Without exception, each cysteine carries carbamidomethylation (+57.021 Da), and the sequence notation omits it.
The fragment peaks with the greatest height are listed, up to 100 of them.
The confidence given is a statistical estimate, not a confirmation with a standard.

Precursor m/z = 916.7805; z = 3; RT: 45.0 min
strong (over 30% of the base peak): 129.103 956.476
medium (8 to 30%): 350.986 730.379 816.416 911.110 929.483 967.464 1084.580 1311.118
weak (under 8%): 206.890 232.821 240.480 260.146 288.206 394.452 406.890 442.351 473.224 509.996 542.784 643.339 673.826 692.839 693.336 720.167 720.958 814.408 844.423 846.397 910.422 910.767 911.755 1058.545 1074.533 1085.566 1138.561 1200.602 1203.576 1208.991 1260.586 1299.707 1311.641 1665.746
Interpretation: KTNEETILEQSEMMKPESPEEIR
Certainty: highly likely
Other possibilities: -
Mods: none | Chemical formula: C114H190N30O44S2 | Calculated mass: 2747.2994 Da | Error: +7.4 ppm | Bonds covered: 10 of 22 | Species: Homo sapiens | Precursor neutral mass: 2747.320 Da
Peak annotations:
m/z 288.206: y2
m/z 643.339: y5
m/z 730.379: y6
m/z 956.476: y8
m/z 1084.580: y9
m/z 542.784: y9^2
m/z 673.826: y11^2
m/z 910.422: y15^2
m/z 1138.561: y19^2
m/z 816.416: b7
m/z 929.483: b8
m/z 1058.545: b9
m/z 692.839: b12-18^2
m/z 693.336: b12-17^2
m/z 910.767: prec-18^3
m/z 911.110: prec-17^3
m/z 260.146: int(MK)
m/z 473.224: int(EETI)

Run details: In terms of species, the sample is from Homo sapiens. enzyme=trypsin. Fragmented using HCD.